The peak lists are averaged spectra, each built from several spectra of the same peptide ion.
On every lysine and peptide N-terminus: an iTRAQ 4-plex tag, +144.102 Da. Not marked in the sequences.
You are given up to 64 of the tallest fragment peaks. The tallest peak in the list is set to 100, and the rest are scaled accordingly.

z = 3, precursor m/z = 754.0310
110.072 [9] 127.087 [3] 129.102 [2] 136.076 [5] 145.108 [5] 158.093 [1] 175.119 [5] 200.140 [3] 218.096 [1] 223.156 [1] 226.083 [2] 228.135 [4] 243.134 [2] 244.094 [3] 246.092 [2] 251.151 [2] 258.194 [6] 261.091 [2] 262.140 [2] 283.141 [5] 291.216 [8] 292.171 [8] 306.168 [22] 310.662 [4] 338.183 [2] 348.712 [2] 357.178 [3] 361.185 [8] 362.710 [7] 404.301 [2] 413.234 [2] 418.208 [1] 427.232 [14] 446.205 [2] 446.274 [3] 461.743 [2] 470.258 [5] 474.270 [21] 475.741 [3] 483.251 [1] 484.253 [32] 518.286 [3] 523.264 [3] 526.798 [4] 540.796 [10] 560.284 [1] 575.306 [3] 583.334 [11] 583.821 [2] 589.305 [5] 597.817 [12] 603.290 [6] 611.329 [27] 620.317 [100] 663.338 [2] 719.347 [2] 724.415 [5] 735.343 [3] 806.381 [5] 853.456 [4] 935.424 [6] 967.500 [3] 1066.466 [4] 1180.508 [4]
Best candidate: SELHIENLNMEADPGQYR
Probability correct: 0.99
PTMs: only the fixed ones | Calculated mass: 2259.0712 Da
Labelled peaks: {"110.072": "immonium H", "136.076": "immonium Y", "145.108": "whole tag", "158.093": "y1-NH3", "175.119": "y1", "200.140": "int. NL-CO", "218.096": "int. NM-CO", "223.156": "int. LH-CO", "226.083": "int. EN-H2O", "228.135": "int. NL", "243.134": "int. EL", "244.094": "int. EN", "246.092": "int. NM", "251.151": "int. LH", "261.091": "int. ME", "283.141": "int. PGQ", "306.168": "b4++", "310.662": "y5++", "338.183": "y2", "357.178": "int. IEN", "361.185": "b2", "362.710": "b5++", "427.232": "b6++", "446.205": "int. PGQY", "446.274": "a3", "470.258": "int. IENL", "474.270": "b3", "475.741": "b7-NH3++", "484.253": "b7++", "523.264": "y4", "540.796": "b8++", "583.334": "a4", "589.305": "b9-NH3++", "597.817": "b9++", "603.290": "y5-NH3", "611.329": "b4", "620.317": "y5", "663.338": "b10++", "719.347": "b11-NH3++", "724.415": "b5", "735.343": "y6", "806.381": "y7", "853.456": "b6", "935.424": "y8", "967.500": "b7", "1066.466": "y9", "1180.508": "y10"}

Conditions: The specimen is from Plasmodium falciparum. Fragmentation mode: HCD.